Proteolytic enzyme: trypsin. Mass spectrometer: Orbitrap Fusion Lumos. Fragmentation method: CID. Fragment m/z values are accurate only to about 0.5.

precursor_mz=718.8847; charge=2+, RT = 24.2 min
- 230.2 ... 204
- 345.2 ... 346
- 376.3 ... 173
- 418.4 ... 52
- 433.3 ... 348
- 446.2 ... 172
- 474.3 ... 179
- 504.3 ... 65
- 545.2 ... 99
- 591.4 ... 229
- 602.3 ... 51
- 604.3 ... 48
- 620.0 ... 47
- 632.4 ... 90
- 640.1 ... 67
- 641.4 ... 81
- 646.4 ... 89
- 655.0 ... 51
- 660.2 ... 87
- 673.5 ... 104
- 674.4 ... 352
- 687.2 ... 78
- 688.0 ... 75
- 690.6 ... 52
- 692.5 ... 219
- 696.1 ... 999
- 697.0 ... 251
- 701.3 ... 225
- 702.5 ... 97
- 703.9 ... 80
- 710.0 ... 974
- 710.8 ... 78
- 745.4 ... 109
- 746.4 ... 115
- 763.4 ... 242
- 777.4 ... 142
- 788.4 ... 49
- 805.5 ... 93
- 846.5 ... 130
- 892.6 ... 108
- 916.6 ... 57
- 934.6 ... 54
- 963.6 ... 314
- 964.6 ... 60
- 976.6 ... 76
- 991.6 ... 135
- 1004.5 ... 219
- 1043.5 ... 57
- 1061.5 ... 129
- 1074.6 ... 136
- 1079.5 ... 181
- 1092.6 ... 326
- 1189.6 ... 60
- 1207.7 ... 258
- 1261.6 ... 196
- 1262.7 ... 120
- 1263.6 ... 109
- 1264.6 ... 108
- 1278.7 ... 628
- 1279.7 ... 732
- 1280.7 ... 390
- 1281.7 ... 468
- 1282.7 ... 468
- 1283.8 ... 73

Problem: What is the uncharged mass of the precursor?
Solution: The expression (m/z − 1.00728) × 2 evaluates to 1435.755 Da.

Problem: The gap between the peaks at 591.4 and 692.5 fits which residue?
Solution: The step is 101.1; threonine (T) has residue mass 101.0 and matches it.

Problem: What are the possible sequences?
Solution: (+229.16)-DEAEATSQK(+229.16)
Certainty: secure, 99%

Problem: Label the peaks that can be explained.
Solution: y1 376.3, y2 504.3, y3 591.4, y4 692.5, y5 763.4, y6 892.6, y7 963.6, y8 1092.6, b1 345.2, b2 474.3, b3 545.2, b4 674.4, b5 745.4, b6 846.5, b8 1061.5, y5-17 746.4, y8-18 1074.6, b8-18 1043.5, a2 446.2, a4 646.4, precursor-18^2 710.0, y7 M+1 964.6

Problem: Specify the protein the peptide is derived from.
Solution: DNA repair protein XRCC1 (Xrcc1, Q60596), residues 158 to 166.

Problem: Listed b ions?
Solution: b1, b2, b3, b4, b5, b6 and b8.